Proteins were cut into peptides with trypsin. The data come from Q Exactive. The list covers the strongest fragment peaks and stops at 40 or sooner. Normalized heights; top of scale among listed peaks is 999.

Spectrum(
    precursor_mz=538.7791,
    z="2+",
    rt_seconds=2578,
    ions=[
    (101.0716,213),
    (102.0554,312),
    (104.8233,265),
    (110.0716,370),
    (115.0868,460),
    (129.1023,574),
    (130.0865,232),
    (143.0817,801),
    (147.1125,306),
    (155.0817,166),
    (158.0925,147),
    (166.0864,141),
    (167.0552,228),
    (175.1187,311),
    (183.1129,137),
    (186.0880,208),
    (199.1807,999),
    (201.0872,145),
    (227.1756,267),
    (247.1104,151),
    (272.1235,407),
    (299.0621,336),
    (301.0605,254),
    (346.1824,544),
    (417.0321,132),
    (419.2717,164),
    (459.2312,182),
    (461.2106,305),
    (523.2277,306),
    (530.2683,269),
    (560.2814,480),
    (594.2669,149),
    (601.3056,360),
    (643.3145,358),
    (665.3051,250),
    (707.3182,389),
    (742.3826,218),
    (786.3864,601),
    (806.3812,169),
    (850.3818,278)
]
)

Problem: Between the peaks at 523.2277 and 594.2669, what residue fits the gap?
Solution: The step is 71.0392; alanine (A) has residue mass 71.0371 and matches it.

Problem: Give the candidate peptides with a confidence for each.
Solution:
  LIGQAAGGSM[Oxidation]R [0.99]

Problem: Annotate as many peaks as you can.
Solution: a2+ 199.18 | y9-CH4SO+ 786.39 | y7-CH4SO+ 601.31 | y1+ 175.12 | y5+ 523.23 | y9+ 850.38 | precursor-NH3++ 530.27 | b2+ 227.18 | y7+ 665.31 | imm(Q) 101.07 | int. AGG 186.09 | y5-CH4SO+ 459.23 | y6+ 594.27 | y1-NH3+ 158.09
Likely co-fragmented peptide: AAEVM[Oxidation]VDGNR [z=2] - b2+ 143.08 | b3+ 272.12 | y3+ 346.18 | y4+ 461.21 | y5+ 560.28 | y6+ 707.32 | y7+ 806.38